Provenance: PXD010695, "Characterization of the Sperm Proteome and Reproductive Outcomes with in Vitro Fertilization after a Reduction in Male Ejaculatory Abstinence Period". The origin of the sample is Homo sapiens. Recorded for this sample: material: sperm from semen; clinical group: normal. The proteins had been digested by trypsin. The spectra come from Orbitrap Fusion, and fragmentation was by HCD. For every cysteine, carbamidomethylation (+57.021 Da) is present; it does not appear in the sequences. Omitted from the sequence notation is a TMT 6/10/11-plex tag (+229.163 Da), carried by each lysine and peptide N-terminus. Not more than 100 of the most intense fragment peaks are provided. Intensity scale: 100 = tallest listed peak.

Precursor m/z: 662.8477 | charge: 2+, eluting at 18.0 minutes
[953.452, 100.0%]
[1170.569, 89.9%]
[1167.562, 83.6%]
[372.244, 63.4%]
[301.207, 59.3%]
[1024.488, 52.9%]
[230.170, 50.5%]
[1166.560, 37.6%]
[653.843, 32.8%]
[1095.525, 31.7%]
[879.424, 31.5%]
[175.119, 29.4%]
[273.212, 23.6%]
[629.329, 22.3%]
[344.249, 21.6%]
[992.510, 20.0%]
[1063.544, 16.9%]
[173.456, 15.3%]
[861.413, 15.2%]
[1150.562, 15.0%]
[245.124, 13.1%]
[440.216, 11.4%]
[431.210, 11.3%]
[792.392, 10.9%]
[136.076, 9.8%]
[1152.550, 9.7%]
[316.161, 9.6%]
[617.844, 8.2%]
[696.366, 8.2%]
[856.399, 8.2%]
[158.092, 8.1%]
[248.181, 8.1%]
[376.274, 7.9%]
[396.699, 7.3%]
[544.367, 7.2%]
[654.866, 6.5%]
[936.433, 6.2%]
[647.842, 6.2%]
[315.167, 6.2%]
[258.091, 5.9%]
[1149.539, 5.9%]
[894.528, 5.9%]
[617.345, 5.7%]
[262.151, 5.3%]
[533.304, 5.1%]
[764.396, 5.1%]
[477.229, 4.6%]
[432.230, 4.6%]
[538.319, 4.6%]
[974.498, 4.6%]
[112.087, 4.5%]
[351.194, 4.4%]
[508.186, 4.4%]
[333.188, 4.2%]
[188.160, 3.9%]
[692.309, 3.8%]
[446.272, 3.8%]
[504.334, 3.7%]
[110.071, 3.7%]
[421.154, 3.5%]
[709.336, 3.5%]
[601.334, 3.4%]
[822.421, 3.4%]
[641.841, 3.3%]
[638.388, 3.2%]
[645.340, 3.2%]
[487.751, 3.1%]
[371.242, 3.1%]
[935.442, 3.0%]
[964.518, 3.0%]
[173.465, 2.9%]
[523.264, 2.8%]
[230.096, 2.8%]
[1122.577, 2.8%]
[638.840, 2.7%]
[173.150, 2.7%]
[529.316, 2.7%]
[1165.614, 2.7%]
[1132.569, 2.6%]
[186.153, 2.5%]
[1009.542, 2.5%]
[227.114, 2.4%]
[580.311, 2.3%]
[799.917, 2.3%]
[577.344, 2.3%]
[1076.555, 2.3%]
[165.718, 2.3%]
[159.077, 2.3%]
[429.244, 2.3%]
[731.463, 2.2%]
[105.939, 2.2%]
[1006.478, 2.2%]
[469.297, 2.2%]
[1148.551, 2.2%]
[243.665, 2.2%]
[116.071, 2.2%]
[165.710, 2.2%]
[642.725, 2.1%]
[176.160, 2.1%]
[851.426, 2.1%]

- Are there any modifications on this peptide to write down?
  Nope.

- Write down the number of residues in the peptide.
  10 residues long.

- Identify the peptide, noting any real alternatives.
  - AAPCYSLASR (99%)

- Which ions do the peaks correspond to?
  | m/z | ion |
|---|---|
| 953.452 | y8 |
| 372.244 | b2 |
| 301.207 | b1 |
| 1024.488 | y9 |
| 230.170 | tag ion |
| 653.843 | p-H2O++ |
| 879.424 | b6 |
| 175.119 | y1 |
| 273.212 | a1 |
| 629.329 | b4 |
| 344.249 | a2 |
| 992.510 | b7 |
| 1063.544 | b8 |
| 861.413 | b6-H2O |
| 245.124 | y2-NH3 |
| 792.392 | b5 |
| 136.076 | imm. Y |
| 316.161 | y3-NH3 |
| 696.366 | y6 |
| 856.399 | y7 |
| 158.092 | y1-NH3 |
| 936.433 | y8-NH3 |
| 258.091 | internal-PC |
| 262.151 | y2 |
| 533.304 | y5 |
| 764.396 | a5 |
| 477.229 | y8++ |
| 974.498 | b7-H2O |
| 112.087 | imm. R-NH3 |
| 508.186 | internal-PCYS |
| 333.188 | y3 |
| 692.309 | internal-PCYSLA |
| 446.272 | y4 |
| 421.154 | internal-PCY |
| 601.334 | a4 |
| 935.442 | y8-H2O |
| 964.518 | a7 |
| 230.096 | internal-PC-CO |
| 1132.569 | b9-H2O |
| 159.077 | internal-AS |
| 429.244 | y4-NH3 |
| 1006.478 | y9-H2O |
| 469.297 | b3 |
| 851.426 | a6 |

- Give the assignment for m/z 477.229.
  What appears at m/z 477.229 is y8++, namely the last 8 residues (PCYSLASR), charge 2+.

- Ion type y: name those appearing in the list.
  y1, y2, y3, y4, y5, y6, y7, y8 and y9.

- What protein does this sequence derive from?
  Protein CIMAP1C (CIMAP1C, Q8IXM7), residues 176 to 185.

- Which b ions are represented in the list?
  b1, b2, b3, b4, b5, b6, b7 and b8.